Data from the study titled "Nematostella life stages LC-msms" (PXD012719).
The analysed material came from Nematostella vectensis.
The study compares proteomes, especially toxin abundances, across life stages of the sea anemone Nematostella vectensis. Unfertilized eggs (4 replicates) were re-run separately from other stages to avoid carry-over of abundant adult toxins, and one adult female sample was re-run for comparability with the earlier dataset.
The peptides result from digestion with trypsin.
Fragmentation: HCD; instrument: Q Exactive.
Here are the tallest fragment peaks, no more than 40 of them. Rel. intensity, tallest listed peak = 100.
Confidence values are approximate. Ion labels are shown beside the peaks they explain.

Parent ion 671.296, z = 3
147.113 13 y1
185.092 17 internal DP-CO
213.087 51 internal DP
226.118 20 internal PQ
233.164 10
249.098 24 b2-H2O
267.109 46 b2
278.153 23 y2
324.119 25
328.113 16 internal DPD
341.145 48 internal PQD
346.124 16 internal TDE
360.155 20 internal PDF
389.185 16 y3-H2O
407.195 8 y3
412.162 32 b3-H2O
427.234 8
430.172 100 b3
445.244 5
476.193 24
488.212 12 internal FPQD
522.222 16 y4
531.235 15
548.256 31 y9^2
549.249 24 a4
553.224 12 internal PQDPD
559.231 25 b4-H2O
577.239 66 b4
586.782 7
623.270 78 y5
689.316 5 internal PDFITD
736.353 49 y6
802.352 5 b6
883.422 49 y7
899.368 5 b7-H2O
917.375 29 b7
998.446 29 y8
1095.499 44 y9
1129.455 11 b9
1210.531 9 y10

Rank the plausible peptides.
EHYFPQDPDFITDEMK (99%)

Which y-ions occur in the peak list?
y1, y2, y3, y4, y5, y6, y7, y8, y9 and y10.